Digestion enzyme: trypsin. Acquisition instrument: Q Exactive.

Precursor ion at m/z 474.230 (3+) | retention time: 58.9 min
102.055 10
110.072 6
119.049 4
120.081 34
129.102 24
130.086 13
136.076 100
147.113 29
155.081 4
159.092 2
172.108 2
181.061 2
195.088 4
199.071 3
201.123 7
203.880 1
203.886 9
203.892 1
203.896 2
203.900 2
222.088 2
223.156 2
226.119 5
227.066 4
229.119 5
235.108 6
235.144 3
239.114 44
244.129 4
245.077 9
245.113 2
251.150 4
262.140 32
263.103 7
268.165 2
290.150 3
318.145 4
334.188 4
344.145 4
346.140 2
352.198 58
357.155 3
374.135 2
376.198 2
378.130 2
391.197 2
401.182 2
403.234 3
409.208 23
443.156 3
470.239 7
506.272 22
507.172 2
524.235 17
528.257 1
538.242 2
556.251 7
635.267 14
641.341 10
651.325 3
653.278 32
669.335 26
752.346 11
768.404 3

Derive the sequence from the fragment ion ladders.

The precursor sits at m/z 474.230 with charge 3+, so the neutral mass is 1419.668 Da.

Take water plus a proton (19.018) as the start and read the y series from the C-terminus:
y1 147.113: +128.095 = K
y2 262.140: +115.027 = D
y3 409.208: +147.068 = F
y4 524.235: +115.027 = D
y5 653.278: +129.043 = E
y6 752.346: +99.068 = V
MH+ exceeds the last y ion by 668.33, corresponding to an unassigned stretch

b series, read from the N-terminus, starting from a proton (1.007):
b2 239.114: +238.107 = possibly H + T
b3 352.198: +113.084 = L/I
b5 506.272: +154.074 = possibly G + P
b6 669.335: +163.063 = Y
b7 768.404: +99.069 = V

Combined: <238.107>L<154.074>YVEDFDK. These steps give only the mass of each gap. L = Leu or Ile.

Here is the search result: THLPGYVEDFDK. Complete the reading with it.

TH weighs 238.107, for the gap of 238.107.
PG weighs 154.074, for the gap of 154.074.
Peptide mass: 1419.667 Da (calculated).

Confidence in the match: 0.99
Explained peaks:
102.055	imm. E
110.072	imm. H
120.081	imm. F
129.102	y1-H2O
130.086	y1-NH3
136.076	imm. Y
147.113	y1
155.081	internal PG
201.123	internal VE-CO
223.156	internal HL-CO
227.066	internal ED-H2O
229.119	internal VE
235.108	internal DF-CO
239.114	b2
244.129	y2-H2O
245.077	internal ED
245.113	y2-NH3
251.150	internal HL
262.140	y2
263.103	internal DF
268.165	internal LPG
318.145	internal PGY
334.188	b3-H2O
344.145	internal VED
352.198	b3
378.130	internal DFD
391.197	y3-H2O
409.208	y3
506.272	b5
507.172	internal EDFD
524.235	y4
635.267	y5-H2O
641.341	a6
651.325	b6-H2O
653.278	y5
669.335	b6
752.346	y6
768.404	b7